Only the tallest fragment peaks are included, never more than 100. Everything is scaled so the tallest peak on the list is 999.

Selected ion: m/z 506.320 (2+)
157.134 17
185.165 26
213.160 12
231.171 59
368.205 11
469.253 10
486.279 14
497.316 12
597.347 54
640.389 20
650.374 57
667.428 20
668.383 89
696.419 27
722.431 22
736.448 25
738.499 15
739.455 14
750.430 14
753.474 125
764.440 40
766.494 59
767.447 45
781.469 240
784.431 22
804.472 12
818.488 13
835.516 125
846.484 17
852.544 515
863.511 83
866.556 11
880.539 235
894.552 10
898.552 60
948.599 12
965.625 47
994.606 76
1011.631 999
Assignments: y2 231.17, b3 368.21, b4 469.25, b5 597.35, b6 668.38, b7 781.47, b8 880.54, y2-H2O 213.16, b6-H2O 650.37, b7-NH3 764.44, b8-NH3 863.51, a6 640.39, a7 753.47, a8 852.54, prec-H2O++ 497.32, prec 1011.63, int PRTKAL 667.43
Interpretation: NPRTKALVL
Estimated confidence: 99%
Chemical formula: C45H82N14O12 | Calculated monoisotopic mass: 1010.6237 Da | Explained intensity: 79% | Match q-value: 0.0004 | Measured neutral mass: 1010.625 Da

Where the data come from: Material from Homo sapiens was analysed. Sample details: material: primary tumor tissue (colon); clinical group: colorectal adenocarcinoma; extract: HLA class I peptides (W6/32 immunoprecipitation). The peptides went into the measurement without being digested by a protease. Data acquired on Orbitrap Ascend.